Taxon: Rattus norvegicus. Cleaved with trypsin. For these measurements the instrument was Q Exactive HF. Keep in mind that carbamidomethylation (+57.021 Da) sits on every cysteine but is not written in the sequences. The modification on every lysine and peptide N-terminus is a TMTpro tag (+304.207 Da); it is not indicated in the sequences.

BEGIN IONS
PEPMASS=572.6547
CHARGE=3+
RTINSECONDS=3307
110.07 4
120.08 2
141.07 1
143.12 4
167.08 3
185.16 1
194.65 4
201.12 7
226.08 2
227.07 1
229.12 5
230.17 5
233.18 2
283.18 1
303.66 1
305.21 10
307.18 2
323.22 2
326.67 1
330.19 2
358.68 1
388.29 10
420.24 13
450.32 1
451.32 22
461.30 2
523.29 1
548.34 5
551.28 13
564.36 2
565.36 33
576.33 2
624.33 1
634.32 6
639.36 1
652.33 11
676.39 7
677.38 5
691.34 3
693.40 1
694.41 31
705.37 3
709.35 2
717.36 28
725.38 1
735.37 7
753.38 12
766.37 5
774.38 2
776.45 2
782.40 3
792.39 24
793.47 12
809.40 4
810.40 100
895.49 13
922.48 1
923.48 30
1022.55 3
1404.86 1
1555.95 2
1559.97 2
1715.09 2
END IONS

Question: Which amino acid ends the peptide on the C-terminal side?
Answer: That is lysine (K).

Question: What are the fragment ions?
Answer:
y1+	451.32
y2+	565.36
y2++	283.18
y3+	694.41
y4+	793.47
b1+	420.24
b2+	551.28
b3+	652.33
b4+	753.38
b5+	810.40
b6+	923.48
b7+	1022.55
y2-NH3+	548.34
y3-H2O+	676.39
y3-NH3+	677.38
y4-NH3+	776.45
b3-H2O+	634.32
b4-H2O+	735.37
b5-H2O+	792.39
a2+	523.29
a3+	624.33
a4+	725.38
a5+	782.40
a6+	895.49
VE-CO internal	201.12
VE internal	229.12
intact tag	305.21

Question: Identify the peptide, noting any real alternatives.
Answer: DMTTGIVENK 0.99

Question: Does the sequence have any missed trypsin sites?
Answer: There are none.